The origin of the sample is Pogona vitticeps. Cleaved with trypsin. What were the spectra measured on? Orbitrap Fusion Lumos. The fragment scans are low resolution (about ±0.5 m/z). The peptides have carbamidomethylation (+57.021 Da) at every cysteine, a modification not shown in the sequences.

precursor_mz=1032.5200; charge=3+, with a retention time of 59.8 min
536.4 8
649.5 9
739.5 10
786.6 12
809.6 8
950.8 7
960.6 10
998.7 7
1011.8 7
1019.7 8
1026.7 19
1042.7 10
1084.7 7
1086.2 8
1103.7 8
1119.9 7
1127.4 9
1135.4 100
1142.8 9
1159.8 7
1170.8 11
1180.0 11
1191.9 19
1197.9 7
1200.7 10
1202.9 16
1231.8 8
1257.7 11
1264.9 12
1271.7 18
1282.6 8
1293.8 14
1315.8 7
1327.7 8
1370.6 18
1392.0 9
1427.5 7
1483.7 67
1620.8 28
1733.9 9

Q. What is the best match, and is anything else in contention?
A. QNLGPGFLPPVELIHPDTQTSDVQYSSR
Assignment confidence: near certain

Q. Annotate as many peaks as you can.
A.
1135.4 → y(20)++
1483.7 → y(13)+
1620.8 → y(14)+
1026.7 → precursor-H2O+++
1191.9 → y(21)++
1271.7 → y(11)+
1370.6 → y(25)++
1293.8 → y(23)++
739.5 → y(6)+
1042.7 → y(9)+
1733.9 → y(15)+
809.6 → b(8)-H2O+
1231.8 → b(12)-H2O+
1103.7 → b(11)-NH3+
1427.5 → y(26)++

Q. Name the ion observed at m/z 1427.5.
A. That's y(26)++ at m/z 1427.5, in other words the last 26 residues (LGPGFLPPVELIHPDTQTSDVQYSSR), charge 2+.

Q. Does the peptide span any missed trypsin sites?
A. The peptide contains none.

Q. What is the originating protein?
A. UPF0606 protein KIAA1549 homolog isoform X1 (KIAA1549, A0A6J0U817), residues 1777 to 1804.

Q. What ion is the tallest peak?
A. mz=1135.4; ion=y(20)++; description=the last 20 residues (PPVELIHPDTQTSDVQYSSR), charge 2+